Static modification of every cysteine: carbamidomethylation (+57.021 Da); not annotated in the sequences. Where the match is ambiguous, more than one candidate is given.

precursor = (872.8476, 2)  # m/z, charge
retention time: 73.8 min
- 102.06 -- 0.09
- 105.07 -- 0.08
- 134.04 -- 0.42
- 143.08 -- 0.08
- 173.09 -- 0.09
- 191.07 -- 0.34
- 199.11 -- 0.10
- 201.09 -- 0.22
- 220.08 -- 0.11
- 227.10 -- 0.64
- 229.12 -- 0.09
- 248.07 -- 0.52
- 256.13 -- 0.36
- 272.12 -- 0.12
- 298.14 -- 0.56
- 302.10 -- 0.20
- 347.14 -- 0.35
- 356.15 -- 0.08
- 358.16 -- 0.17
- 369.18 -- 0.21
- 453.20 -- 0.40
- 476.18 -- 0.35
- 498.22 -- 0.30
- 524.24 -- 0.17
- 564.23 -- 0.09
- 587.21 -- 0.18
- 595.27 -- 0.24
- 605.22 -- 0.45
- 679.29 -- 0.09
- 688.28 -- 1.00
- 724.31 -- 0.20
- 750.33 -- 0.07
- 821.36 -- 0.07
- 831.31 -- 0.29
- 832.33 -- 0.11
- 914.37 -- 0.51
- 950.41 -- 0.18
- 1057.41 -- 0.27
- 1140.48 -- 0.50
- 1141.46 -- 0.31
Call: SCVEEPEPEPEAAEGD
Confidence: confident, 99%
PTMs: only the fixed ones | Error: +1.4 ppm | Bonds covered: 8 of 15 | Protein: Hepatoma-derived growth factor (HDGF, P51858) | Protein positions: 107-122
Interpreted peaks:
- imm E, 102.06
- y1, 134.04
- AA internal, 143.08
- EA-CO internal, 173.09
- y2, 191.07
- EP-CO internal, 199.11
- EA internal, 201.09
- a2, 220.08
- EP internal, 227.10
- VE internal, 229.12
- b2, 248.07
- EAA internal, 272.12
- PEA internal, 298.14
- y3-H2O, 302.10
- b3, 347.14
- EEP internal, 356.15
- VEE internal, 358.16
- PEAA internal, 369.18
- EPEP internal, 453.20
- b4, 476.18
- PEAAE internal, 498.22
- PEPEA internal, 524.24
- b5-H2O, 587.21
- PEPEAA internal, 595.27
- b5, 605.22
- PEPEPE internal, 679.29
- y7, 688.28
- b7, 831.31
- y9, 914.37
- b9, 1057.41
- y11, 1140.48

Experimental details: The sample material stems from Homo sapiens. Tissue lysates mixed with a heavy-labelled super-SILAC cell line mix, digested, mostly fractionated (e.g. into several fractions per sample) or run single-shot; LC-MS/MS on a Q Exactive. Fragmentation = HCD.